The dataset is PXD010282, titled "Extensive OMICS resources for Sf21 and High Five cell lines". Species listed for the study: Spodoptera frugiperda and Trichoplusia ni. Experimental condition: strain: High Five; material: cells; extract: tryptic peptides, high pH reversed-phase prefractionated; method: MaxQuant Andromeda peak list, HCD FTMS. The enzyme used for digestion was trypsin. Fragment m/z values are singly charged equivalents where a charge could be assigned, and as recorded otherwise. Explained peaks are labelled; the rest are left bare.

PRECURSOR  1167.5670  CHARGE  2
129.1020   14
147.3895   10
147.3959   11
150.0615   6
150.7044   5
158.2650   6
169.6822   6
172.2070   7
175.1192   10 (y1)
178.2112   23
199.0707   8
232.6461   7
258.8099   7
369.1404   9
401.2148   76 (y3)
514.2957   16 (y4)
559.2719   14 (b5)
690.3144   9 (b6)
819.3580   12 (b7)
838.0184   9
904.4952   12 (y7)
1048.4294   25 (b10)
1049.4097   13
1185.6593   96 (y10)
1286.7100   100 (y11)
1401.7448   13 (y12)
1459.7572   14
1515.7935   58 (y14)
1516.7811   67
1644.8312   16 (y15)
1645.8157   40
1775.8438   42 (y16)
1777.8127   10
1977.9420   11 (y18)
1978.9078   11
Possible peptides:
  KVESDMEGGDTPALYQVLPER (prob. 99%)
PTMs: none
Elemental formula: C100H160N26O36S
Precursor error: -0.6 ppm
Intensity explained: 64%
Cleavages seen: 11 of 20
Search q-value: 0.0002
Precursor neutral mass: 2333.119 Da
Residues whose order the peaks leave open: K1-E3, S4-D5, P12-L14, Y15-V17, P19-E20